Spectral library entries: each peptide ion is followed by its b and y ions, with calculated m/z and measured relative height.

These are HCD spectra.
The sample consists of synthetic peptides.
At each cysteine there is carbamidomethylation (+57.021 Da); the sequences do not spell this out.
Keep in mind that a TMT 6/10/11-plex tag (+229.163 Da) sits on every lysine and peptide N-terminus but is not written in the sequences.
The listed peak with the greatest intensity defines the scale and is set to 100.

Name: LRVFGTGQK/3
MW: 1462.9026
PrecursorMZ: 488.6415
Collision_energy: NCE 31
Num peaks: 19
250.181 30 b(2)++
252.671 7 y(2)++
281.182 7 y(3)++
299.716 7 b(3)++
331.705 4 y(4)++
343.254 11 b(1)+
373.250 8 b(4)++
376.276 100 y(1)+
401.760 8 b(5)++
452.284 23 b(6)++
480.795 15 b(7)++
504.334 37 y(2)+
544.824 26 b(8)++
561.356 88 y(3)+
662.403 25 y(4)+
719.425 37 y(5)+
866.493 18 y(6)+
965.562 9 y(7)+
1088.641 6 b(8)+

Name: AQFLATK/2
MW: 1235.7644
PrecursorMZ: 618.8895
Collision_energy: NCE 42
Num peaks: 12
301.207 61 b(1)+
376.276 100 y(1)+
429.266 76 b(2)+
477.323 56 y(2)+
548.361 70 y(3)+
576.334 66 b(3)+
661.445 35 y(4)+
689.418 49 b(4)+
760.456 33 b(5)+
808.513 12 y(5)+
861.503 6 b(6)+
936.572 10 y(6)+

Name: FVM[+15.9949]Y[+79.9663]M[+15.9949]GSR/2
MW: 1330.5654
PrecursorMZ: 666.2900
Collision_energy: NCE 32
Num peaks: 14
175.119 100 y(1)+
262.151 42 y(2)+
319.172 29 y(3)+
377.239 100 b(1)+
466.208 7 y(4)+
476.307 68 b(2)+
623.342 21 b(3)+
709.237 8 y(5)+
856.273 6 y(6)+
866.372 12 b(4)+
955.341 10 y(7)+
1013.407 7 b(5)+
1070.429 6 b(6)+
1157.461 9 b(7)+